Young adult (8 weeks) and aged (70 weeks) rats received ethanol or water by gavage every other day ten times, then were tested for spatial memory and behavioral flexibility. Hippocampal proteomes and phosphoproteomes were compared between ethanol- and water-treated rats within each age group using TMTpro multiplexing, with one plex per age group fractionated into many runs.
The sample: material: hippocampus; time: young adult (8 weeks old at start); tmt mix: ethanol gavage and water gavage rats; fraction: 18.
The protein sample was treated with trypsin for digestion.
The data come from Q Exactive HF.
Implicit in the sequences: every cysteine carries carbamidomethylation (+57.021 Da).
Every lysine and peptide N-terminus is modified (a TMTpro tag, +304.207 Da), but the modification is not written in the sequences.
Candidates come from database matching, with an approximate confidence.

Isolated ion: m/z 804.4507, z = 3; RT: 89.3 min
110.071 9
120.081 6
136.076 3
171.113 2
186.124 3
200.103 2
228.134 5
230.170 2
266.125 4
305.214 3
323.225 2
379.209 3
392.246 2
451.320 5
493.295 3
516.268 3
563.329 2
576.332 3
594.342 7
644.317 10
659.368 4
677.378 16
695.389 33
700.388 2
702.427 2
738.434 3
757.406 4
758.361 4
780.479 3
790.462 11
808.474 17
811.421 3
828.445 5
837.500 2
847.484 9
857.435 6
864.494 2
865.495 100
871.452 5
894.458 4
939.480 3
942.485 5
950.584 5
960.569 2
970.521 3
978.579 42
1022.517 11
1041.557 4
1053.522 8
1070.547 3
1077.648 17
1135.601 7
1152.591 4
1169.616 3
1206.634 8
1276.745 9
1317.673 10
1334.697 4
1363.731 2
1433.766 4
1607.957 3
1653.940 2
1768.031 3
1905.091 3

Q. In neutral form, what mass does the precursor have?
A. 2410.330 Da, i.e. (m/z − 1.00728) × 3.

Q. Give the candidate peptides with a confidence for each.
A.
#1 STTTIGLVQALGAHLHQNVF (near certain, 99%)

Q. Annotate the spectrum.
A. immonium H at 110.07 | immonium F at 120.08 | internal IG at 171.11 | internal QA at 200.10 | internal VQ at 228.13 | internal HQ at 266.13 | cleaved tag at 305.21 | internal LHQ at 379.21 | b1 at 392.25 | b2 at 493.30 | internal HLHQ at 516.27 | b3-H2O at 576.33 | b3 at 594.34 | y5 at 644.32 | b4-H2O at 677.38 | b4 at 695.39 | y6 at 757.41 | a5 at 780.48 | b5-H2O at 790.46 | b5 at 808.47 | a6 at 837.50 | b6-H2O at 847.48 | b6 at 865.50 | y7 at 894.46 | a7 at 950.58 | b7-H2O at 960.57 | b7 at 978.58 | y9 at 1022.52 | b8 at 1077.65 | y10 at 1135.60 | y11 at 1206.63 | b10 at 1276.75 | y12-NH3 at 1317.67 | y12 at 1334.70 | y13 at 1433.77 | b15 at 1768.03 | b16 at 1905.09